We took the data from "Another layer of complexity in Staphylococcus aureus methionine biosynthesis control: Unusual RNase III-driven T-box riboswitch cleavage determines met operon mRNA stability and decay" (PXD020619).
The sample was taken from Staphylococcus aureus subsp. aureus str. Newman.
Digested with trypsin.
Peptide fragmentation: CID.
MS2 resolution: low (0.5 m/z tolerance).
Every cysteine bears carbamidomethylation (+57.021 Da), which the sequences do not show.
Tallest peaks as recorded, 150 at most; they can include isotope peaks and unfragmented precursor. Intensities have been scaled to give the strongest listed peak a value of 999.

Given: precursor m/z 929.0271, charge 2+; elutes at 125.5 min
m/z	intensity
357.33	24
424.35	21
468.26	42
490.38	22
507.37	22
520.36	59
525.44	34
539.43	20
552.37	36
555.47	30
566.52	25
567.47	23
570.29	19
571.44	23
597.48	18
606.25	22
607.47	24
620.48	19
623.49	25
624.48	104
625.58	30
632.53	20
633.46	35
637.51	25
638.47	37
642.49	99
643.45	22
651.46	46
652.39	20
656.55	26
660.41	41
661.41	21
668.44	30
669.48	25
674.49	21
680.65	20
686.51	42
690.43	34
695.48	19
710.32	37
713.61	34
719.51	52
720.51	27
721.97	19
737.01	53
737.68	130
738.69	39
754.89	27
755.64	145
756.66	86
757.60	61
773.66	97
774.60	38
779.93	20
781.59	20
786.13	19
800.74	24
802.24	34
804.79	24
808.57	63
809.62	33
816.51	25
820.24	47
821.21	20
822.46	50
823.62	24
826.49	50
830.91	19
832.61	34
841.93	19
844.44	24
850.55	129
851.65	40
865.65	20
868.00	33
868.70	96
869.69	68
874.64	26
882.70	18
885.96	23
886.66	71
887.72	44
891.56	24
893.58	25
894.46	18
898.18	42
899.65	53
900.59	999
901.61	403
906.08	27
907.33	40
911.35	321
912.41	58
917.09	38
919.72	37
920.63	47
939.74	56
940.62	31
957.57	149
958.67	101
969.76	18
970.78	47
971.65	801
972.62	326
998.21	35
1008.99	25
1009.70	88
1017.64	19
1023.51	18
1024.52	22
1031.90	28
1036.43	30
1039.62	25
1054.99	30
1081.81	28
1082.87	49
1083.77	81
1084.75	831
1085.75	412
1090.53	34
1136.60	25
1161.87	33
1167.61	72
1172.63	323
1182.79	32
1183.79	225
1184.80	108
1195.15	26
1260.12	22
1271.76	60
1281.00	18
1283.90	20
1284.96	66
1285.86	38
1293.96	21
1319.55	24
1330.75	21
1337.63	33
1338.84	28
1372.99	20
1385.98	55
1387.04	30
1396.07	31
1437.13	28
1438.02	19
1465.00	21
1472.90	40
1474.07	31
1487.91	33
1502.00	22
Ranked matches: {"ISALSTTVLAPLGIYSDK(+8.01)": "near certain"}
Precursor error: +0.5 ppm; Share of listed intensity explained: 53%; Source protein: Lipoprotein (NWMN_0428, A0A0H3K722); Residues the ladder does not order: I1-L4, S5-T7, P11-L12, Y15-K18
Ion assignments:
| m/z | ion |
|---|---|
| 520.36 | y4 |
| 555.47 | b6-18 |
| 633.46 | y5 |
| 656.55 | b7-18 |
| 674.49 | b7 |
| 690.43 | y6 |
| 755.64 | b8-18 |
| 756.66 | b8-18 isotope |
| 773.66 | b8 |
| 774.60 | b8 isotope |
| 868.70 | b9-18 |
| 869.69 | b9-18 isotope |
| 886.66 | b9 |
| 887.72 | b9 isotope |
| 900.59 | y8 |
| 901.61 | y8 isotope |
| 939.74 | b10-18 |
| 940.62 | b10-18 isotope |
| 957.57 | b10 |
| 958.67 | b10 isotope |
| 971.65 | y9 |
| 972.62 | y9 isotope |
| 1084.75 | y10 |
| 1085.75 | y10 isotope |
| 1183.79 | y11 |
| 1184.80 | y11 isotope |
| 1472.90 | y14 |
| 1474.07 | y14 isotope |